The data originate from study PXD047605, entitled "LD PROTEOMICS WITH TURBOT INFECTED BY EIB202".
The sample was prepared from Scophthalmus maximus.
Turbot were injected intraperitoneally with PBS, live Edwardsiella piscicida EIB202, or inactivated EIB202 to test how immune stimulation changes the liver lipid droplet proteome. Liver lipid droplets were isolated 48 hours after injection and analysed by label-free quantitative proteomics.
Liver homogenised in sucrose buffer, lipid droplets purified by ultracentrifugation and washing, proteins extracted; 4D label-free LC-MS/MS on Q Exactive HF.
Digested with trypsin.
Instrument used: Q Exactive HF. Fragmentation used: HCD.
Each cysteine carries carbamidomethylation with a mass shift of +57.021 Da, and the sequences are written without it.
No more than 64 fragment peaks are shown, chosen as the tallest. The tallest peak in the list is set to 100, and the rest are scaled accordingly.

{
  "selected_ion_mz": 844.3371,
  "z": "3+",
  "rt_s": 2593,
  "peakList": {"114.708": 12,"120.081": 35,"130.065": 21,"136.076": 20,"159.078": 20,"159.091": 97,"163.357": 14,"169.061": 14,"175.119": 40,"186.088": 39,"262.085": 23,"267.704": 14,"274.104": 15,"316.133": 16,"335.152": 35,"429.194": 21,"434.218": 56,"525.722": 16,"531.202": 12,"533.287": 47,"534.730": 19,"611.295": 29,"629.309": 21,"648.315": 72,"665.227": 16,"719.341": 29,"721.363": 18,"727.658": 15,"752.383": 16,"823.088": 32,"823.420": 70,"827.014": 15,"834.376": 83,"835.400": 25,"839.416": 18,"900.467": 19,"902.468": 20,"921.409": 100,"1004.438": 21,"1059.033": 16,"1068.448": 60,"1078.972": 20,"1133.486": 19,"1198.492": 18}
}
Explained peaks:
  159.08 internal-GT
  159.09 imm. W
  169.06 b2-NH3+
  175.12 y1+
  186.09 b2+
  274.10 internal-SN[+0.9840]A
  335.15 y2+
  429.19 b4+
  434.22 y3+
  525.72 y9-H2O++
  533.29 y4+
  534.73 y9++
  611.30 b6-H2O+
  629.31 b6+
  648.32 y5+
  719.34 y6+
  834.38 y7+
  921.41 y8+
  1068.45 y9+
  1133.49 y10-CH4SO+
Top candidate: GQWGTVCDDEWEM[+15.9949]SN[+0.9840]ADVVCR (98%)
Calculated mass: 2529.9835 Da
Precursor mass error: +2.3 ppm
Matched intensity: 62%
Bonds covered: 12 of 20
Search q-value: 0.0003
Observed mass: 2529.989 Da
Order not shown by the fragments: G1-Q2, W3-G4, T5-V6, C7-E12